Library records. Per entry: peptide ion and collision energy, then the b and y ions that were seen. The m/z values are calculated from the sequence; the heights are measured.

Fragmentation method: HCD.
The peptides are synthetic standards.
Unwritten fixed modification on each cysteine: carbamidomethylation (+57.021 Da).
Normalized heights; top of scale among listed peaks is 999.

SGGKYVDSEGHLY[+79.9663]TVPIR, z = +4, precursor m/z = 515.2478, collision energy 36
145.061	150	b2
175.119	320	y1
193.132	310	y3 2+
288.203	160	y2
330.177	130	b4
385.256	999	y3
484.324	100	y4
493.241	210	b5
539.776	160	y8 2+
559.249	100	b11 2+
568.287	220	y9 2+
585.372	190	y5
592.309	120	b6
615.791	70	b12 2+
676.324	230	y11 2+
707.336	80	b7
733.837	210	y12 2+
737.306	100	b13 2+
783.372	130	y13 2+
828.402	290	y6
864.903	120	y14 2+
941.486	400	y7
1078.545	30	y8

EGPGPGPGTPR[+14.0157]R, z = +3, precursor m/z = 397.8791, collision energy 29
175.119	50	y1
187.071	10	b2
300.682	10	y5 2+
349.209	250	y6 2+
377.720	310	y7 2+
426.246	999	y8 2+
442.288	30	y3
454.757	869	y9 2+
503.283	140	y10 2+
531.794	50	y11 2+
600.358	10	y5
697.410	10	y6
754.432	20	y7

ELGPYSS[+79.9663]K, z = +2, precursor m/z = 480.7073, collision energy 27
147.113	220	y1
243.134	210	b2
314.111	80	y2
331.133	230	y5 2+
359.644	300	y6 2+
401.143	200	y3
416.186	30	y7 2+
564.207	290	y4
661.259	310	y5
718.281	999	y6
831.365	30	y7

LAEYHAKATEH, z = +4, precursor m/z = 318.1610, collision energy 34
156.077	999	y1
185.128	20	b2
285.119	100	y2
293.153	10	y5 2+
328.672	20	y6 2+
329.175	30	b9 3+
386.167	130	y3
397.201	280	y7 2+
457.204	160	y4
478.733	50	y8 2+
543.254	10	y9 2+
585.299	100	y5
656.336	150	y6
793.395	20	y7

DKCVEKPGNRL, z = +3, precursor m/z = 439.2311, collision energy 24
244.129	120	b2
278.664	599	y5 2+
342.711	70	y6 2+
380.687	60	b6 2+
404.160	70	b3
407.233	40	y7 2+
429.213	30	b7 2+
456.767	170	y8 2+
459.267	80	y4
503.228	80	b4
536.782	999	y9 2+
556.320	579	y5
600.830	10	y10 2+
632.271	160	b5
684.415	20	y6
760.366	80	b6
813.458	10	y7

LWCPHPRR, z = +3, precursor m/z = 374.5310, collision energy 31
175.119	390	y1
214.640	999	y3 2+
283.169	110	y4 2+
300.171	30	b2
331.696	250	y5 2+
411.711	480	y6 2+
428.273	150	y3
504.751	450	y7 2+
565.332	30	y4
662.385	80	y5

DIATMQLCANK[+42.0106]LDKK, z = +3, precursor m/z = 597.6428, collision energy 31
147.113	80	y1
229.118	390	b2
275.208	190	y2
300.155	70	b3
390.235	80	y3
401.203	10	b4
503.319	60	y4
509.771	40	y8 2+
566.313	90	y9 2+
630.342	160	y10 2+
673.424	20	y5
695.863	360	y11 2+
746.387	360	y12 2+
773.386	190	b7
781.905	999	y13 2+
787.467	120	y6
858.504	190	y7
1018.535	410	y8
1131.619	300	y9
1259.678	80	y10
1288.602	10	b11
1390.718	40	y11